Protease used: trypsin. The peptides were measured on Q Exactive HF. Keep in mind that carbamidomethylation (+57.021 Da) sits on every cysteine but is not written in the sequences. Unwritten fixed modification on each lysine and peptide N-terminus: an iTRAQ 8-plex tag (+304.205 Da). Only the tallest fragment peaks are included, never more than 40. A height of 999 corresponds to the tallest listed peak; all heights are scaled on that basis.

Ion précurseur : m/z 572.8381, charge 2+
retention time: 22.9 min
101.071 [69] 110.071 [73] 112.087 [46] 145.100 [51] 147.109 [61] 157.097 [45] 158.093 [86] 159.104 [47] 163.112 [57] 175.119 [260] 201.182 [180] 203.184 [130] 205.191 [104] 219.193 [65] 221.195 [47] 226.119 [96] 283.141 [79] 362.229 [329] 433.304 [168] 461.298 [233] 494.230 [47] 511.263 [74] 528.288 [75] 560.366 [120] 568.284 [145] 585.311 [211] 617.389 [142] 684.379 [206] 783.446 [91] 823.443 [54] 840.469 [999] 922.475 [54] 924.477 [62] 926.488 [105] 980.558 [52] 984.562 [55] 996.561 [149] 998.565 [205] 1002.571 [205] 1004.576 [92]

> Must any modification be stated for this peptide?
No reportable modification.

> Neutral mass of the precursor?
A neutral mass of 1143.662 Da follows from (m/z − 1.00728) × 2.

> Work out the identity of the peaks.
101.07 -> immonium Q | 112.09 -> immonium R-NH3 | 158.09 -> y1-NH3 | 175.12 -> y1 | 283.14 -> int. GPQ | 362.23 -> b1 | 433.30 -> a2 | 461.30 -> b2 | 511.26 -> y5-NH3 | 528.29 -> y5 | 560.37 -> b3 | 568.28 -> y6-NH3 | 585.31 -> y6 | 617.39 -> b4 | 684.38 -> y7 | 783.45 -> y8

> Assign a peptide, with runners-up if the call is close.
{"GVVGPQGAR": "firm"}

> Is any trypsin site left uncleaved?
Zero.

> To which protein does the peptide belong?
Fibrillar collagen NC1 domain-containing protein (A0A8C2N7L0), residues 72 to 80.

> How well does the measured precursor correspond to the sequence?
Expected m/z 572.8406; deviation -4.4 ppm.